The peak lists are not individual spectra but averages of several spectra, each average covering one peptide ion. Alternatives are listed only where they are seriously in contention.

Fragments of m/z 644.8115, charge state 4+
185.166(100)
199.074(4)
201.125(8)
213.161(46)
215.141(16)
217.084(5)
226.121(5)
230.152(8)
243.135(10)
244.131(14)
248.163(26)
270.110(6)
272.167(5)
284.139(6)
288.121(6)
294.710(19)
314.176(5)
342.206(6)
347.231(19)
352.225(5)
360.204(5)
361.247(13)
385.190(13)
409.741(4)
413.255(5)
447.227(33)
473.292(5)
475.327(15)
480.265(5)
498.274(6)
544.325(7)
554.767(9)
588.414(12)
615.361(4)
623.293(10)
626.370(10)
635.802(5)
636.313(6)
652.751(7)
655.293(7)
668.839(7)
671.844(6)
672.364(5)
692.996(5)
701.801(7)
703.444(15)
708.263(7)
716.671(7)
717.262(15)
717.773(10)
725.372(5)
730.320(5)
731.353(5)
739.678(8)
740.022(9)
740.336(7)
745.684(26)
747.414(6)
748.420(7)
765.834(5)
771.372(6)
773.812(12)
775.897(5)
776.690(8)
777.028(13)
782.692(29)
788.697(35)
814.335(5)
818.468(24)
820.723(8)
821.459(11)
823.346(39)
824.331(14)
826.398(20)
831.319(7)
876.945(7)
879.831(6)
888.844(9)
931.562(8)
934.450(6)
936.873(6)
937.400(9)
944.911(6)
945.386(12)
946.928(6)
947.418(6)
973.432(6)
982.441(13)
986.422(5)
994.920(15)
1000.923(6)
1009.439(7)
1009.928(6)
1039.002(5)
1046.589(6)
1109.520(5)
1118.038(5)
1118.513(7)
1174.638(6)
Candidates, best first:
1. VLESAIANAEHNDGADIDDLKVTK + a potassium ion in place of a proton (+37.956 Da) (site open), firm
Protein match: Large ribosomal subunit protein uL22 (rplV, P61175)
Peak assignments: y2 (248.163) | y3 (347.231) | y4 (475.327) | y5 (588.414) | y5 2+ (294.710) | y6 (703.444) | y6 2+ (352.225) | y7 (818.468) | y7 2+ (409.741) | y8 (931.562) | y9 (1046.589) | y11 (1174.638) | y17 2+ (946.928) | y18 2+ (982.441) | y18 3+ (655.293) | y19 2+ (1039.002) | y19 3+ (692.996) | y20 3+ (716.671) | y21 2+ (1118.038) | y21 3+ (745.684) | y22 3+ (788.697) | y23 3+ (826.398) | b2 (213.161) | b3 (342.206) | b13 2+ (701.801) | b14 2+ (730.320) | b15 2+ (765.834) | b16 2+ (823.346) | b18 2+ (937.400) | b19 2+ (994.920) | b22 3+ (777.028) | y2-H2O (230.152) | y18-H2O 2+ (973.432) | y21-NH3 2+ (1109.520) | b16-H2O 2+ (814.335) | b19-NH3 2+ (986.422) | a2 (185.166) | internal-ES-H2O (199.074) | internal-VT (201.125) | internal-LE-CO (215.141) | internal-ES (217.084) | internal-LE (243.135) | internal-ESA-H2O (270.110) | internal-SAI (272.167) | internal-ESA (288.121) | y17 2+ 13C (947.418)

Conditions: Source organism: Escherichia coli. Spectra were acquired by HCD fragmentation.